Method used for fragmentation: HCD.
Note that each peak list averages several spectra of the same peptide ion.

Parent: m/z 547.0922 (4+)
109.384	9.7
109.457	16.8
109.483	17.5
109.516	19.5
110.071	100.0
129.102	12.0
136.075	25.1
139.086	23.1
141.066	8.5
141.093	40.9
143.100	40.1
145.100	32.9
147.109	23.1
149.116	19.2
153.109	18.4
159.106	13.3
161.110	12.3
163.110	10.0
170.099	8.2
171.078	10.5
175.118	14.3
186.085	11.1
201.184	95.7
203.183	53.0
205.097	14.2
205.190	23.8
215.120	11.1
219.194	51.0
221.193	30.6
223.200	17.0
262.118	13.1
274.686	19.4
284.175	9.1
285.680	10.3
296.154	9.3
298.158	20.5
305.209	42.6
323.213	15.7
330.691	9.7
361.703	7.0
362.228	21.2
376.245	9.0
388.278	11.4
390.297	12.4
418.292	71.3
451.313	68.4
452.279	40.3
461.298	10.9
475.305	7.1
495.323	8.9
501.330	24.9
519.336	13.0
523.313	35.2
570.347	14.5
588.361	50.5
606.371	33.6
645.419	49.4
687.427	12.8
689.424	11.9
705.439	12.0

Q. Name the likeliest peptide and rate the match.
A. {"[+304.2054]-LTSVFGGAAK[+304.2054]PPK[+304.2054]": "99%"}

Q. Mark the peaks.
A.
internal GGA 186.085
internal FGG 262.118
y2++ 274.686
tag ion 305.209
y3++ 323.213
a1+ 390.297
b1+ 418.292
y1+ 451.313
b2-H2O+ 501.330
b2+ 519.336
b3-H2O+ 588.361
b3+ 606.371
y3+ 645.419
b4-H2O+ 687.427
b4+ 705.439